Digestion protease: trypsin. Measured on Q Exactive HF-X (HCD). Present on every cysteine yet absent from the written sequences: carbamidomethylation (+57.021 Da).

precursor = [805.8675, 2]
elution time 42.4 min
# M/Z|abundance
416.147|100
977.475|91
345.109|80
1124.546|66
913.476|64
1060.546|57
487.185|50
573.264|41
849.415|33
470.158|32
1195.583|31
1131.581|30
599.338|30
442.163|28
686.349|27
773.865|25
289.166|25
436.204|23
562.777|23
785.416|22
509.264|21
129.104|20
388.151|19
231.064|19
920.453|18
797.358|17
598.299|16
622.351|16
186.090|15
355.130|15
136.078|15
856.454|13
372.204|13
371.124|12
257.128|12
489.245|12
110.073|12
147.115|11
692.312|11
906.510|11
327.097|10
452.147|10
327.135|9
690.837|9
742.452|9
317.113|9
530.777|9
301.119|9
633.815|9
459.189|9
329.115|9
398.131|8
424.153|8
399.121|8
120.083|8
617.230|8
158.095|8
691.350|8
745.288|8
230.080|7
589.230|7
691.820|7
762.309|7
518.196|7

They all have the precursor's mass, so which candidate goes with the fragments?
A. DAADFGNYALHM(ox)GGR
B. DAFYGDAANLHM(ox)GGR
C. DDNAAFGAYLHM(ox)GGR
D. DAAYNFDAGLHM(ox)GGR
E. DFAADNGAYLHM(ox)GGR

DDNAAFGAYLHM(ox)GGR, candidate C. The counts of b and y ions that match are 5 for A, 4 for B, 18 for C, 4 for D and 8 for E.

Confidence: confident
Matched peaks:
110.073 → immonium H
120.083 → immonium F
136.078 → immonium Y
158.095 → y1-NH3
186.090 → int(NA)
230.080 → int(DN)
231.064 → b2
257.128 → int(NAA)
289.166 → y3
301.119 → int(DNA)
317.113 → a3
327.097 → b3-H2O
345.109 → b3
372.204 → y4-CH4SO
388.151 → a4
399.121 → b4-NH3
416.147 → b4
436.204 → y4
459.189 → a5
470.158 → b5-NH3
487.185 → b5
489.245 → y9++
509.264 → y5-CH4SO
530.777 → y10-CH4SO++
562.777 → y10++
573.264 → y5
598.299 → y11++
617.230 → b6-NH3
622.351 → y6-CH4SO
633.815 → y12++
686.349 → y6
690.837 → y13++
745.288 → b8-NH3
762.309 → b8
773.865 → prec-CH4SO++
785.416 → y7-CH4SO
797.358 → prec-NH3++
849.415 → y7
856.454 → y8-CH4SO
913.476 → y9-CH4SO
920.453 → y8
977.475 → y9
1060.546 → y10-CH4SO
1124.546 → y10
1131.581 → y11-CH4SO
1195.583 → y11